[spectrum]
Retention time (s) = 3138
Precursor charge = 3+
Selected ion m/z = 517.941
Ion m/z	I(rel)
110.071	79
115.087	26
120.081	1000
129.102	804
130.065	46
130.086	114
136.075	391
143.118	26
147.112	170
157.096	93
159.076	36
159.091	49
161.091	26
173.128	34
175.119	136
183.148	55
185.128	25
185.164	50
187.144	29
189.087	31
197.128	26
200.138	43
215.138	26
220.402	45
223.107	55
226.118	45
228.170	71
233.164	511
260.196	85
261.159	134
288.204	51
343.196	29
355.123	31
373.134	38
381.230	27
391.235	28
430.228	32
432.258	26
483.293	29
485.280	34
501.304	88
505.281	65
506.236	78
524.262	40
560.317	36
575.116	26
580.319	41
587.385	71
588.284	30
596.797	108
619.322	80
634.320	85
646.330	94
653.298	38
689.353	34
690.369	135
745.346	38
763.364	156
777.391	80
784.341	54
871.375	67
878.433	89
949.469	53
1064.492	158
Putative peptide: FIVKDSVEENMLK (99%)
Formula: C69H114N16O22S
Calculated monoisotopic mass: 1550.8014 Da
Bonds covered: 10 of 12
From protein: Helicase-like transcription factor (HLTF, Q14527)
Protein positions: 960-972
Organism: Homo sapiens
Explained peaks: imm. F 120.08 | y1-H2O 129.10 | y1-NH3 130.09 | y1 147.11 | internal VK 228.17 | a2 233.16 | y2 260.20 | b2 261.16 | internal VKD 343.20 | internal EEN-H2O 355.12 | internal EEN 373.13 | y3 391.24 | internal VKDS 430.23 | y4 505.28 | y10-NH3++ 588.28 | y10++ 596.80 | y5 634.32 | y11++ 646.33 | y6-H2O 745.35 | y6 763.36 | y8 949.47 | y9 1064.49

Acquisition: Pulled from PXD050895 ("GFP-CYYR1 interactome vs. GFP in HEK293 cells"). Organism: Homo sapiens. Sample details: strain: HEK293; material: cell lysate; extract: GFP-Trap affinity pull-down. Digestion protease: trypsin. Fragment spectra were generated by HCD and measured on Q Exactive HF-X.